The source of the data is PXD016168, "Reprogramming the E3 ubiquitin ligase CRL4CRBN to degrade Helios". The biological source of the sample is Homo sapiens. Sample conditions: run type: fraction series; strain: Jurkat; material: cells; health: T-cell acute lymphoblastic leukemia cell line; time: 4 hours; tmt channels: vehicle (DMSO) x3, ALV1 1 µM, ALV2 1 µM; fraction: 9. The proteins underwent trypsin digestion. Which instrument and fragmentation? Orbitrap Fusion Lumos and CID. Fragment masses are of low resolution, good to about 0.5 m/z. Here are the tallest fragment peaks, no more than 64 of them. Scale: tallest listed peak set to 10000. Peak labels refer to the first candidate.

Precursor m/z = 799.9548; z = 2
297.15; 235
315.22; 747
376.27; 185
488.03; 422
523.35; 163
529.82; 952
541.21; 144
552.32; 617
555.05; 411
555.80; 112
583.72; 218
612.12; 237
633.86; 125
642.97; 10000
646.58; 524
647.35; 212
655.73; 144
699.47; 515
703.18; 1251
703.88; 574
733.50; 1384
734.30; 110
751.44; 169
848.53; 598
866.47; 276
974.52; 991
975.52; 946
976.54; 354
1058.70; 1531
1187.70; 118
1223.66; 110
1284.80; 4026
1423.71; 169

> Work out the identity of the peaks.
297.15: b3-H2O, 315.22: b3, 376.27: y1, 529.82: y7++, 642.97: y9++, 699.47: y10++, 733.50: y4, 734.30: y4 M+1, 751.44: b7, 866.47: b8, 1058.70: y7, 1187.70: y8, 1223.66: b11, 1284.80: y9

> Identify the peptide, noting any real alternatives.
1. NSIPEPIDPLFK[+229.1629] | 99%

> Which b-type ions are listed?
b3, b7, b8 and b11.

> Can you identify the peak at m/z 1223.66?
m/z 1223.66 = b11; the first 11 residues (NSIPEPIDPLF), charge 1+.

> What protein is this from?
RANBP2-like and GRIP domain-containing protein 1 (RGPD1, P0DJD0), residues 611 to 622; the same sequence is also encoded elsewhere (other genes: 6).